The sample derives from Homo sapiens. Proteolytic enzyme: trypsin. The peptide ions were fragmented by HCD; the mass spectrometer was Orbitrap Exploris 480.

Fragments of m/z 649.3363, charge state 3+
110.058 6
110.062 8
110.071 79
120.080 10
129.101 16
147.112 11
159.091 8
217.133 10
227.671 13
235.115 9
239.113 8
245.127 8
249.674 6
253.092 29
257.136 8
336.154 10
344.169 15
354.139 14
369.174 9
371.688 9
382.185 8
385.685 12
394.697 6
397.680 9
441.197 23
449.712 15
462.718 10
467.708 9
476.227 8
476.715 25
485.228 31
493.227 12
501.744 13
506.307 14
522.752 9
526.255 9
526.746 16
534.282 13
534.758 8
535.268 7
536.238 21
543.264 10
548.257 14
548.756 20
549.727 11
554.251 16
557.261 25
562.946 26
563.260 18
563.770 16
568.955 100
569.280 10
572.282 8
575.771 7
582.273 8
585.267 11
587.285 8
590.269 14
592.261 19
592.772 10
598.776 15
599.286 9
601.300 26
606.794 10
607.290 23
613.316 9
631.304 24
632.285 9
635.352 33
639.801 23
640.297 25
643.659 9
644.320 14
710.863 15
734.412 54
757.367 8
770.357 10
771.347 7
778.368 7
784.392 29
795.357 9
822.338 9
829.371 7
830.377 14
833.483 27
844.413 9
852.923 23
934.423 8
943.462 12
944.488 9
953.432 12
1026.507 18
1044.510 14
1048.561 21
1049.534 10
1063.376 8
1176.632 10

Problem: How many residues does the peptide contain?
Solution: The peptide has 17 residues.

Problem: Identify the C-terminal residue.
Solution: Arginine [R].

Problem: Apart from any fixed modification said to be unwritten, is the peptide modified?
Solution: No reportable modification.

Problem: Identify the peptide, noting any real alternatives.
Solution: ANHPHNVQSQVVEAFIR (99%)

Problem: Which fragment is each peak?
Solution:
110.071  Imm-H
734.412  y6
635.352  y5
833.483  y7
557.261  b5
441.197  b8-NH3^2
1048.561  y9
548.756  b10-NH3^2
449.712  b8^2
548.257  b10-H2O^2
506.307  y4
385.685  b7^2
493.227  b9^2
606.794  b11^2
1176.632  y10
120.080  Imm-F
770.357  b7
336.154  b6^2
643.659  precursor-NH3^3

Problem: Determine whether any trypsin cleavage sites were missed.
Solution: No, none.

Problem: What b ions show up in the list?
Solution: b5, b6, b7, b8, b9 and b11.

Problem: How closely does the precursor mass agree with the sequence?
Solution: That is an error of -2.4 ppm, since the calculated m/z is 649.3379.